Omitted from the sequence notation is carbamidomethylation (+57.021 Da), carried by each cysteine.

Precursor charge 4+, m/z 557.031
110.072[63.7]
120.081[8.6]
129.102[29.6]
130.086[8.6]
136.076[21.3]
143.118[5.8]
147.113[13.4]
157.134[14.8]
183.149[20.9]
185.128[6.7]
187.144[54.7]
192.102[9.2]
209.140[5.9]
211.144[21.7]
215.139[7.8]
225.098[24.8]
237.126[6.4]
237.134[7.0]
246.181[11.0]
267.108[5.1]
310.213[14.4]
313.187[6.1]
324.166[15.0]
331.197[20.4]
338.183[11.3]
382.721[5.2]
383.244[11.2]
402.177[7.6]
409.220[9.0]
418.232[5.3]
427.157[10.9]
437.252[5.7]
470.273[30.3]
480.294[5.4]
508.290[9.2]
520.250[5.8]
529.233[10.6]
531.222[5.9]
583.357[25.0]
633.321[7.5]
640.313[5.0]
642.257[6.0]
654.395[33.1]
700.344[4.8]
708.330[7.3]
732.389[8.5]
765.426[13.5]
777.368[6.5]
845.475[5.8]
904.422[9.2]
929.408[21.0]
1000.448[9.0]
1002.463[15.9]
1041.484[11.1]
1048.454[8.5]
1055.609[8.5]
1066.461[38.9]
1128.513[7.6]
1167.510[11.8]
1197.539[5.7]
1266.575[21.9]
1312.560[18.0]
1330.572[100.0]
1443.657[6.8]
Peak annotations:
- b11, 1330.57
- Imm-H, 110.07
- y6, 654.40
- y4, 470.27
- y1-H2O, 129.10
- y5, 583.36
- int HS, 225.10
- b11-CH4SO, 1266.58
- Imm-Y, 136.08
- b11-H2O, 1312.56
- int SHV, 324.17
- int AL-CO, 157.13
- y7-NH3, 765.43
- y1, 147.11
- int LHS, 338.18
- y3, 383.24
- b8, 1041.48
- y2, 246.18
- int HSSD, 427.16
- b7, 904.42
- int ALSH, 409.22
- y1-NH3, 130.09
- b9, 1128.51
- b3, 402.18
- int HV, 237.13
- b12, 1443.66
- int AL, 185.13
- a2, 237.13
- int IQA, 313.19
- b4, 531.22
- int HV-CO, 209.14
- b10-H2O, 1197.54
- int LSHV, 437.25
- y7-H2O 2+, 382.72
- int HE, 267.11
Sequences that fit:
  YTHEM(+15.99)ILHSSDIQALSHVK | secure
Chemical formula: C97H153N27O31S
Calculated mass: 2224.0947 Da
Share of listed intensity explained: 62%
Bond coverage: 13 of 18
Measured neutral mass: 2224.095 Da

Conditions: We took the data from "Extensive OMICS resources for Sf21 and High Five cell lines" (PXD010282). The study covers Spodoptera frugiperda and Trichoplusia ni. Conditions of this sample: strain: Sf21; material: cells; extract: tryptic peptides, high pH reversed-phase prefractionated; method: MaxQuant Andromeda peak list, HCD FTMS. Proteolysis was carried out with trypsin. Charge deconvolution was applied to those fragments whose charge was readable.